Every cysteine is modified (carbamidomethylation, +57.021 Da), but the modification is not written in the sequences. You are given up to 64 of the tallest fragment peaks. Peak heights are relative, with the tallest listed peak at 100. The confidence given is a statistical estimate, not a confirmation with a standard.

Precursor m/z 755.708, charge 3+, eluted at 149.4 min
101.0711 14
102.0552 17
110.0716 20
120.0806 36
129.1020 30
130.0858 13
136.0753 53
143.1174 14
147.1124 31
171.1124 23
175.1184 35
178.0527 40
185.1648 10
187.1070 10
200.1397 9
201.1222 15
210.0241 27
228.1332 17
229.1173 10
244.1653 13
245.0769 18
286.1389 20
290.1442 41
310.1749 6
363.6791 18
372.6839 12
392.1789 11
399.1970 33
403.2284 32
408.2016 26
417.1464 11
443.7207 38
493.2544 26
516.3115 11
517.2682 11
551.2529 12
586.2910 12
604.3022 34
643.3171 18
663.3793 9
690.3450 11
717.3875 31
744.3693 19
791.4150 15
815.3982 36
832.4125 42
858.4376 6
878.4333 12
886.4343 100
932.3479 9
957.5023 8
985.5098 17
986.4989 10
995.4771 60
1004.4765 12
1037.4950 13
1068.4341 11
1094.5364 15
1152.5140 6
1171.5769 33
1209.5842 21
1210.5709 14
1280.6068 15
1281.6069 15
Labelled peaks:
b10 886.4343
y8 995.4771
imm(Y) 136.0753
y7 832.4125
y2 290.1442
b10²⁺ 443.7207
b9 815.3982
y1 175.1184
y5 604.3022
b13 1171.5769
b9-H2O²⁺ 399.1970
y3 403.2284
y6 717.3875
b9²⁺ 408.2016
b11²⁺ 493.2544
internal AV 171.1124
y10 1209.5842
internal VAD 286.1389
b8 744.3693
b7 643.3171
b8-H2O²⁺ 363.6791
b11 985.5098
internal NI 228.1332
y11 iso1 1281.6069
internal IS 201.1222
y11 1280.6068
y9 1094.5364
internal AV-CO 143.1174
b21-NH3²⁺ 1037.4950
b8²⁺ 372.6839
b13²⁺ 586.2910
y4 517.2682
y12²⁺ 690.3450
internal YDI 392.1789
internal DI 229.1173
internal NI-CO 200.1397
a11 957.5023
a10 858.4376
Top hit: RGTGGVDTAAVADVYDISNIDR
Confidence in the match: 99%
Elemental formula: C94H153N29O36
Monoisotopic mass: 2264.1033 Da
Explained intensity: 69%
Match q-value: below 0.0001
Residues the ladder does not order: R1-D7

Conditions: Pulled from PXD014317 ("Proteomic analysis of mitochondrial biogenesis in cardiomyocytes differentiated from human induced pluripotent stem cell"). Species listed for the study: Homo sapiens and Mus musculus. The sample: material: heart; time: adult (90 days); extract: mitochondria-enriched protein extract. The proteins underwent trypsin digestion. The data come from Q Exactive.